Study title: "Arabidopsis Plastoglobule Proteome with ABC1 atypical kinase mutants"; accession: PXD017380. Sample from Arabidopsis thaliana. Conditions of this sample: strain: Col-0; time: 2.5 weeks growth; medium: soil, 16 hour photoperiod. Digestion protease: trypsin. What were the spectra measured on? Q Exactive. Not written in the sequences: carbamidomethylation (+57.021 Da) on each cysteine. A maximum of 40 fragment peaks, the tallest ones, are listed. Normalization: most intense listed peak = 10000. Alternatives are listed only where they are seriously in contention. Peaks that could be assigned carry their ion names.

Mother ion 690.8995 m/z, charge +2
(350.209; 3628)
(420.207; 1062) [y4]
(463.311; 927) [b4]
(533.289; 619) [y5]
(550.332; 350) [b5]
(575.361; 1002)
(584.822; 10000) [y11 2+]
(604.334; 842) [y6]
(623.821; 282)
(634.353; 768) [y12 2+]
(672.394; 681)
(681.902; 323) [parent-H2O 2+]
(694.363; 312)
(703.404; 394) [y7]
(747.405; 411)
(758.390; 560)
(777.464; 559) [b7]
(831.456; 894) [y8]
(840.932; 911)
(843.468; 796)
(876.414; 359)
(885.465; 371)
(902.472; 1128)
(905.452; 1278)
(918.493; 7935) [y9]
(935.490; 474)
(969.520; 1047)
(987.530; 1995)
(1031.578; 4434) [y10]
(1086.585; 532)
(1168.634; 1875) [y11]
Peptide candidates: {"LVHISQVALGESK": 0.99}
Mods: none
Calculated monoisotopic mass: 1379.7773 Da
Explained intensity: 66%
Measured neutral mass: 1379.784 Da
Order not fixed by the main ion series: G10-K13